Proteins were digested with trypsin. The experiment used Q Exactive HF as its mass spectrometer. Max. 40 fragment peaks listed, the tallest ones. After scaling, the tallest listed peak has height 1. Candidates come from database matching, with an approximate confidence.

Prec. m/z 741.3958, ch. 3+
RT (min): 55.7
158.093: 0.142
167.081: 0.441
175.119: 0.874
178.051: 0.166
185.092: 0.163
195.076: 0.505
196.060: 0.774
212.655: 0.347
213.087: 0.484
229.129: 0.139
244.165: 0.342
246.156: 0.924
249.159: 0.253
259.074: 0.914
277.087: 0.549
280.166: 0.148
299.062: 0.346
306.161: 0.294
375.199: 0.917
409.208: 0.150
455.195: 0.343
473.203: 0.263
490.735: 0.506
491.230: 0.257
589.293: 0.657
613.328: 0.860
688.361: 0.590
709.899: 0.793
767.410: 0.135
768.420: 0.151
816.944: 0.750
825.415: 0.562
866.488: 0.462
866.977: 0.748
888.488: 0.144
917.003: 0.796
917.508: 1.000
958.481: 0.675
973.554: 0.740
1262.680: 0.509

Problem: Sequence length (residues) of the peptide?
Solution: 19 amino acid residues.

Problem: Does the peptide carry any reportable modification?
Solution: Yes, specifically oxidation on M2.

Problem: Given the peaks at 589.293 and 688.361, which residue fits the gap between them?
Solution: Gap of 99.068 observed, consistent with residue mass 99.068 for valine (V).

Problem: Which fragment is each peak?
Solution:
175.119	y1 +R
246.156	y2 +A
375.199	y3 +E
589.293	y5 +VD
688.361	y6 +V
825.415	y7 +H
1262.680	y11
709.899	y12 2+ +R
767.410	y13 2+ +D
816.944	y14 2+ +V
866.488	y15 2+ +V
917.003	y16 2+ +T
973.554	y17 2+ +L
277.087	b2 +EM(ox)
866.977	b15 2+
158.093	y1-NH3
229.129	y2-NH3
213.087	b2-CH4SO
259.074	b2-H2O
473.203	b4-H2O
917.508	y16 2+ isotope

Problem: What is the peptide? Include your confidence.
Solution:
1. EM(ox)LTVVDRPVLQHVVDEAR, 90%

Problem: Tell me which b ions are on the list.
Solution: b2 and b15.

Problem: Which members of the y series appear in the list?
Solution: y1, y2, y3, y5, y6, y7, y11, y12, y13, y14, y15, y16 and y17.